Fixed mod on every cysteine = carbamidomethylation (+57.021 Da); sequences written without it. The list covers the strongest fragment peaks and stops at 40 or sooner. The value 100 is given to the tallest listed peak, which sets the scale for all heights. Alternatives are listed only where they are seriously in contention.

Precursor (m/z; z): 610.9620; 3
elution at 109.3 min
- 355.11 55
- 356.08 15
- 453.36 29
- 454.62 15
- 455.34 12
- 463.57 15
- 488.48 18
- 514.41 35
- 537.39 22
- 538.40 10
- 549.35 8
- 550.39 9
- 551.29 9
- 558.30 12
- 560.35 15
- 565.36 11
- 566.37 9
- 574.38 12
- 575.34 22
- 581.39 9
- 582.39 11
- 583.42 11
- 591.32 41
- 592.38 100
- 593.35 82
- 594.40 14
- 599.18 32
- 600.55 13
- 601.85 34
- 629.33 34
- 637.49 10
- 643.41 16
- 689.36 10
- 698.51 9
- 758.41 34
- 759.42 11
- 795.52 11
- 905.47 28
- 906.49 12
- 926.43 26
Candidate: VEEEAAPSIFDEPLER
Confidence in the match: good, 90%
Mods: none; Molecular formula: C80H123N19O30; Theoretical neutral mass: 1829.8683 Da; Explained intensity: 34%; Bond coverage: 6 of 15; From protein: Leiomodin-1 (LMOD1, P29536); Species: Homo sapiens; Measured neutral mass: 1829.864 Da; Order not fixed by the main ion series: V1-A5, P7-I9, P13-R16
Assigned peaks:
- 355.11 55 "n/a"
- 356.08 15 "n/a"
- 453.36 29 "y7²⁺"
- 454.62 15 "n/a"
- 455.34 12 "n/a"
- 463.57 15 "n/a"
- 488.48 18 "n/a"
- 514.41 35 "y4"
- 537.39 22 "b10²⁺"
- 538.40 10 "n/a"
- 549.35 8 "n/a"
- 550.39 9 "n/a"
- 551.29 9 "n/a"
- 558.30 12 "b5"
- 560.35 15 "n/a"
- 565.36 11 "n/a"
- 566.37 9 "n/a"
- 574.38 12 "n/a"
- 575.34 22 "n/a"
- 581.39 9 "n/a"
- 582.39 11 "n/a"
- 583.42 11 "n/a"
- 591.32 41 "n/a"
- 592.38 100 "n/a"
- 593.35 82 "n/a"
- 594.40 14 "n/a"
- 599.18 32 "n/a"
- 600.55 13 "n/a"
- 601.85 34 "y10²⁺"
- 629.33 34 "b6"
- 637.49 10 "y11²⁺"
- 643.41 16 "y5"
- 689.36 10 "n/a"
- 698.51 9 "n/a"
- 758.41 34 "y6"
- 759.42 11 "y6 M+1"
- 795.52 11 "n/a"
- 905.47 28 "y7"
- 906.49 12 "y7 M+1"
- 926.43 26 "b9"

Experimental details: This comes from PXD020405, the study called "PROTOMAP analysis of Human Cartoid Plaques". Source organism: Homo sapiens. Sample details: material: carotid atherosclerotic plaque tissue; clinical group: carotid atherosclerosis; method: SDS-PAGE in-gel tryptic digest, label-free LC-MS/MS; fraction: gel band 6. Digestion enzyme: trypsin. Fragmentation was done with CID. MS2 resolution: low (0.5 m/z tolerance).